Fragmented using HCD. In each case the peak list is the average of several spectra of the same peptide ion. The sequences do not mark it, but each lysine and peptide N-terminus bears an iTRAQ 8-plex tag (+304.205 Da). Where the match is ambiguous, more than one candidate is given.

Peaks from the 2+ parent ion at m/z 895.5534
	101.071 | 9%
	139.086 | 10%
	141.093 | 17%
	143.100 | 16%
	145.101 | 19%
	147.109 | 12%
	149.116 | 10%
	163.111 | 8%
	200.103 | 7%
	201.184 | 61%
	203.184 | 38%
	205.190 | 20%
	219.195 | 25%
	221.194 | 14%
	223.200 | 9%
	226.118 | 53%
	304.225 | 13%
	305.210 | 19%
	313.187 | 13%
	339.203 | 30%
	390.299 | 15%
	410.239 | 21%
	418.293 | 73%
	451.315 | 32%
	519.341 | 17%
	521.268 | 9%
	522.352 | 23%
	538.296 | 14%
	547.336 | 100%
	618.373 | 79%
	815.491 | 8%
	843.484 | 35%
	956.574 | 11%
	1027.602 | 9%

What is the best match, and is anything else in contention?
LEAPQLAQIAK
P(correct): 99%
Close rivals: none

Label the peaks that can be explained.
b2 547.34 | b3 618.37 | b1 418.29 | int. PQ 226.12 | b5 843.48 | y1 451.32 | int. PQL 339.20 | y2 522.35 | int. APQL 410.24 | whole tag 305.21 | a2 519.34 | a1 390.30 | int. PQLAQ 538.30 | int. QLA 313.19 | b6 956.57 | b7 1027.60 | immonium Q 101.07 | a5 815.49 | int. AQ 200.10

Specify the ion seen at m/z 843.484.
Identity of m/z 843.484: b5 - the first 5 residues (LEAPQ), charge 1+.

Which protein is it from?
ATP synthase subunit delta, chloroplastic (ATPD, Q9SSS9), residues 163 to 173.

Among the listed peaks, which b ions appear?
b1, b2, b3, b5, b6 and b7.

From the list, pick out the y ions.
y1 and y2.